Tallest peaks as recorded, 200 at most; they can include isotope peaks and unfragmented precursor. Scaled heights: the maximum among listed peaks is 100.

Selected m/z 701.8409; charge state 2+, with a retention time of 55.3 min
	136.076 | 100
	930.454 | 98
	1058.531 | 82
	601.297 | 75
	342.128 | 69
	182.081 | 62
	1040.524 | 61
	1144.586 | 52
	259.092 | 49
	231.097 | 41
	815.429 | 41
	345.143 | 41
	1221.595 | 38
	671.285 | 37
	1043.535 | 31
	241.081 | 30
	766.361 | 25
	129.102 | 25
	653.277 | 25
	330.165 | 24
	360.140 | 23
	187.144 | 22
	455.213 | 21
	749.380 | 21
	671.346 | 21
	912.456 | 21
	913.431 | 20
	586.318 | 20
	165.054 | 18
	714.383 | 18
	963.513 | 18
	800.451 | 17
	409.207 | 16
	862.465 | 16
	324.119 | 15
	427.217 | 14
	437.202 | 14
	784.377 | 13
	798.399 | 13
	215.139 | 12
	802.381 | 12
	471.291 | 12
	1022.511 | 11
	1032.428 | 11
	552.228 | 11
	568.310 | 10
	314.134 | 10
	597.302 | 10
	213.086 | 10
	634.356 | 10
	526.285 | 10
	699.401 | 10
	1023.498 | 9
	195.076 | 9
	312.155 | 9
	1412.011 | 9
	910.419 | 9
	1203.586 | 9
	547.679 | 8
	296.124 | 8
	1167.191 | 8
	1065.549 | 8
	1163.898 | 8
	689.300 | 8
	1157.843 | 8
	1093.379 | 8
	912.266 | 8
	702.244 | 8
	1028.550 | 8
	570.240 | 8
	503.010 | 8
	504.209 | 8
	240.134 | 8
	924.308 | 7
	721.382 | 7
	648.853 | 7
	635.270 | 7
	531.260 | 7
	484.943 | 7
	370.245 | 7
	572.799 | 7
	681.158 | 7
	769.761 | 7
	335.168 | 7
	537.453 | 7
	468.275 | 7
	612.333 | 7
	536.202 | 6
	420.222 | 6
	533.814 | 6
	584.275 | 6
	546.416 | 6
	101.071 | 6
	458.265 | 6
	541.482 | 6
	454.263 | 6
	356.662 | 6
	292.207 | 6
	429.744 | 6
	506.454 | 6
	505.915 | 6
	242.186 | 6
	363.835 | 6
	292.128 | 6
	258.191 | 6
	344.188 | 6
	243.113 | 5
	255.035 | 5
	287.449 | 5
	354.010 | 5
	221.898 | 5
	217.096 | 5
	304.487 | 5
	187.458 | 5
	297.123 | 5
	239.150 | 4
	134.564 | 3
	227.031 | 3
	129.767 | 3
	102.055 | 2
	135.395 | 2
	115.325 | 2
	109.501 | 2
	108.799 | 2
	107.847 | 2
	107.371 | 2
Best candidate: EETLDTIKQYY - 99%
Molecular formula: C63H95N13O23; Monoisotopic mass: 1401.6664 Da; Share of listed intensity explained: 62%; Cleavages seen: 8 of 10; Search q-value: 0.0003; Measured neutral mass: 1401.667 Da; Residues whose order the peaks leave open: K8-Q9
Peak identities:
ion	m/z
Q immonium	101.071
a1	102.055
Y immonium	136.076
y1	182.081
internal TL-28	187.144
internal TL	215.139
a2	231.097
b2-18	241.081
internal IK	242.186
b2	259.092
internal QY	292.128
internal TLD-18	312.155
internal TLD	330.165
b3-18	342.128
y2	345.143
b3	360.140
internal IKQ	370.245
internal KQY	420.222
b4-18	455.213
internal TIKQ	471.291
b5-18	570.240
y9(2+)	572.799
y4-17	584.275
y4	601.297
b6-18	671.285
b6	689.300
y5	714.383
b7-18	784.377
y6-17	798.399
b7	802.381
y6	815.429
b8-18	912.456
y7-17	913.431
y7	930.454
b9-18	1040.524
y8	1043.535
b9	1058.531
y9	1144.586
b10-18	1203.586
b10	1221.595

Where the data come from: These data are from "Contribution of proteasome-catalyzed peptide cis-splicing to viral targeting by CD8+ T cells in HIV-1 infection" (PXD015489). Sample: Homo sapiens. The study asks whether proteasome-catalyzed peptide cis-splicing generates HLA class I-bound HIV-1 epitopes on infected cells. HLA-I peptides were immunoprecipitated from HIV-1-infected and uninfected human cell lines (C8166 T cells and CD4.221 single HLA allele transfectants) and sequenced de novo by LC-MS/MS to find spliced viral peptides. Sample details: strain: C8166; material: T cell line cells; treatment: HIV-1 IIIB infection; extract: HLA class I-bound peptides (W6/32 immunoprecipitation). Digestion: none; peptides measured without protease treatment. Instrument of acquisition: Orbitrap Fusion Lumos.